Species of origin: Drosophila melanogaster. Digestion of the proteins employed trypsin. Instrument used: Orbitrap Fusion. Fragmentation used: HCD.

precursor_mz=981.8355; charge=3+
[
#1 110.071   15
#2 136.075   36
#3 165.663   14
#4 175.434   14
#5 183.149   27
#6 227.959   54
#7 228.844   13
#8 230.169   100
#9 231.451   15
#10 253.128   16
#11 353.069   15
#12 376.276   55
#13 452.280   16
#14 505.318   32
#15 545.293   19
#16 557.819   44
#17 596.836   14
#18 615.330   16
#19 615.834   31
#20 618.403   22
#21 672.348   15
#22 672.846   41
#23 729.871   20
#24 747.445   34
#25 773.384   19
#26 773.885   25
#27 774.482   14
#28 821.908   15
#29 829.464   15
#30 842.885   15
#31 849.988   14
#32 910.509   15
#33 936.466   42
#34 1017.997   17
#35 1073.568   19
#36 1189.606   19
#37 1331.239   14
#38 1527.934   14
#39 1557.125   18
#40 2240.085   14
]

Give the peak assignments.
376.276: y1 +K[TMT6plex] | 505.318: y2 +E | 618.403: y3 +I | 747.445: y4 +E | 910.509: y5 +Y | 1073.568: y6 +Y | 545.293: b2 +[TMT6plex]-WE | 557.819: b5++ +K[TMT6plex]PD | 615.330: b6++ +D | 672.846: b7++ +D | 729.871: b9++ +GG | 773.384: b10++ +S | 821.908: b11++ +P | 136.075: imm Y | 230.169: intact tag | 773.885: b10++ isotope

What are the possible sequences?
* [TMT6plex]-WEK[TMT6plex]PDDDGGSPIDYYEIEK[TMT6plex]: 99%

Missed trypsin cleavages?
None.

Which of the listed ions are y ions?
y1, y2, y3, y4, y5 and y6.